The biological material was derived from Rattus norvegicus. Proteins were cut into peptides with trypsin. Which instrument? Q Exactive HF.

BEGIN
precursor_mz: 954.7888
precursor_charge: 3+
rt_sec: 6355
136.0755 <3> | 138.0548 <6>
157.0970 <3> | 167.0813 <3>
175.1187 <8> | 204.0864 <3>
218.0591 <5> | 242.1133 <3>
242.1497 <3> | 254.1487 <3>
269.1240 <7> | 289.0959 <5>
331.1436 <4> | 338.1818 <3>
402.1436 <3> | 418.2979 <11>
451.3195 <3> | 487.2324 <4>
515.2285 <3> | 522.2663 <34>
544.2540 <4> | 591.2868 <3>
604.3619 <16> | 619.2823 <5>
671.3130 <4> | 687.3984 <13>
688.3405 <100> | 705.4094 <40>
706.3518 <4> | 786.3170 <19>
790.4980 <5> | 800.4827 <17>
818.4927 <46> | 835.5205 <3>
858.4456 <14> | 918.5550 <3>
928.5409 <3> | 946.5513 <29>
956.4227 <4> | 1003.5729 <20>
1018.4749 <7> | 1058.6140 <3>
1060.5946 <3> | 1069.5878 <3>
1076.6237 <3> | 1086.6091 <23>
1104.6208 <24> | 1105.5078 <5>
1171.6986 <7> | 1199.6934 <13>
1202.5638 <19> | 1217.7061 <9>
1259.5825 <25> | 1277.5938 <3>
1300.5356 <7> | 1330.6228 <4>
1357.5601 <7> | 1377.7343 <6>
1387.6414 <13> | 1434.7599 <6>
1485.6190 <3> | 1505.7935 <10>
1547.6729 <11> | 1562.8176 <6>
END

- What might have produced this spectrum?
  [+304.2071]-LGETLQGTLC[+57.0215]GAGPSC[+57.0215]GLPS[+79.9663]PSYR [very strong]

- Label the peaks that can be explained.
  688.3405 (y6-H3PO4), 818.4927 (b5), 705.4094 (b4), 522.2663 (y4), 946.5513 (b6), 1259.5825 (y12-H3PO4), 1104.6208 (b8), 1086.6091 (b8-H2O), 1003.5729 (b7), 786.3170 (y6), 1202.5638 (y11-H3PO4), 800.4827 (b5-H2O), 604.3619 (b3), 858.4456 (y8-H3PO4), 1387.6414 (y14-H3PO4), 687.3984 (b4-H2O), 1199.6934 (b9-H2O), 1547.6729 (y15-H3PO4), 418.2979 (b1), 1505.7935 (b12), 1217.7061 (b9), 175.1187 (y1), 1357.5601 (y12), 1300.5356 (y11), 1018.4749 (y9-H3PO4), 1434.7599 (b11), 1562.8176 (b13), 1377.7343 (b10), 218.0591 (internal-C[+57.0215]G), 1105.5078 (y10-H3PO4), 790.4980 (a5), 289.0959 (internal-C[+57.0215]GA), 331.1436 (internal-LC[+57.0215]G), 1330.6228 (y13-H3PO4), 956.4227 (y8), 338.1818 (y2), 402.1436 (internal-GPSC[+57.0215]), 918.5550 (a6), 515.2285 (internal-PSC[+57.0215]GL), 591.2868 (y5-H3PO4), 1485.6190 (y14), 242.1133 (internal-GPS), 136.0755 (imm. Y), 928.5409 (b6-H2O), 242.1497 (internal-LQ), 1076.6237 (a8)

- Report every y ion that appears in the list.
  y1, y2, y4, y6, y8, y11, y12 and y14.

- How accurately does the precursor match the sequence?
  We calculate m/z 954.7877, so the error is +1.1 ppm.

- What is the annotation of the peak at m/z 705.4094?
  The signal at m/z 705.4094 is annotated b4: the first 4 residues (LGET), charge 1+.

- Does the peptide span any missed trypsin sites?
  Zero missed sites.